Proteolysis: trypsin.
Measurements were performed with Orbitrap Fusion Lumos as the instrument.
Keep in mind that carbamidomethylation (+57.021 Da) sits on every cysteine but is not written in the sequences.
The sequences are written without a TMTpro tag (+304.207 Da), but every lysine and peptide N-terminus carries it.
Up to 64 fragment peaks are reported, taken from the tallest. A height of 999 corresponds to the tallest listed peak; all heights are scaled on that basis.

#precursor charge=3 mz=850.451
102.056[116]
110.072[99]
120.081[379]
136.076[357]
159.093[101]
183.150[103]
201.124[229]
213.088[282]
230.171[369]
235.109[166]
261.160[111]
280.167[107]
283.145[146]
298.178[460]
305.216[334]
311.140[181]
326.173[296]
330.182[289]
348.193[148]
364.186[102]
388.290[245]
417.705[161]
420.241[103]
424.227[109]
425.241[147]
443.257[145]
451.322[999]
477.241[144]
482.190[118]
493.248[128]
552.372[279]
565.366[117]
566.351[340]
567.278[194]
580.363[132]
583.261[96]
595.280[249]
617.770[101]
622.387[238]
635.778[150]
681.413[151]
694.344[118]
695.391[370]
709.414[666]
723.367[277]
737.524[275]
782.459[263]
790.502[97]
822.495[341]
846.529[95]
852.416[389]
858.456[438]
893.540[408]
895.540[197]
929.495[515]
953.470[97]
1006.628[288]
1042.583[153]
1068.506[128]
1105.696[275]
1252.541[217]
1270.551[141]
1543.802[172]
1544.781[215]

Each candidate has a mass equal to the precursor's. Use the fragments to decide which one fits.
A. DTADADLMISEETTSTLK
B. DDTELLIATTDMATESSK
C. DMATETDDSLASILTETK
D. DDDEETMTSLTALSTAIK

Answer: C, DMATETDDSLASILTETK.

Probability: 99%
Fragment assignments: 451.322 y1, 852.416 b5, 305.216 tag ion, 552.372 y2, 723.367 b4, 782.459 y4, 1252.541 b9-H2O, 895.540 y5, 681.413 y3, 1270.551 b9, 102.056 immonium E, 420.241 b1, 953.470 b6